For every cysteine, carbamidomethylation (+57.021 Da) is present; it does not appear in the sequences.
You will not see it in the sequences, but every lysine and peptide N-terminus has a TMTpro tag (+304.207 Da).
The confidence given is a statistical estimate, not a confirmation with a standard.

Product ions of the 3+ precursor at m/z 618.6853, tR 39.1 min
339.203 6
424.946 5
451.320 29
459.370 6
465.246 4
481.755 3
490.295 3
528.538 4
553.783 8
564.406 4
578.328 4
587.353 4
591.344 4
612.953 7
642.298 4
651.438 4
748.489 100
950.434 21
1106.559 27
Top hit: CLQREDPSLK 0.99
Modifications: only the fixed ones | Molecular formula: C67[13C]14H138N18[15N]4O24S | Protein: Ribosome-releasing factor 2, mitochondrial (GFM2, Q969S9) | Position in protein: 511-520 | Order taken from the database: Q3-D6
Interpreted peaks:
339.203 6 unknown
424.946 5 unknown
451.320 29 y1+
459.370 6 unknown
465.246 4 b1+
481.755 3 unknown
490.295 3 unknown
528.538 4 unknown
553.783 8 b6++
564.406 4 y2+
578.328 4 b2+
587.353 4 unknown
591.344 4 unknown
612.953 7 unknown
642.298 4 unknown
651.438 4 y3+
748.489 100 y4+
950.434 21 unknown
1106.559 27 b6+

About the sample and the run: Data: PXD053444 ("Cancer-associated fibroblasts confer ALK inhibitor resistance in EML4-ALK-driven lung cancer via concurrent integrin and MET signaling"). Taxonomy: Homo sapiens. Sample conditions: run type: fraction series; extract: whole proteome (no phospho-enrichment); tmt channels: vehicle (DMSO) or ALK inhibitor (AL1), monoculture or coculture with fibroblasts, 4 replicates each; fraction: 14. Proteolysis was carried out with trypsin. Note that the instrument was Q Exactive.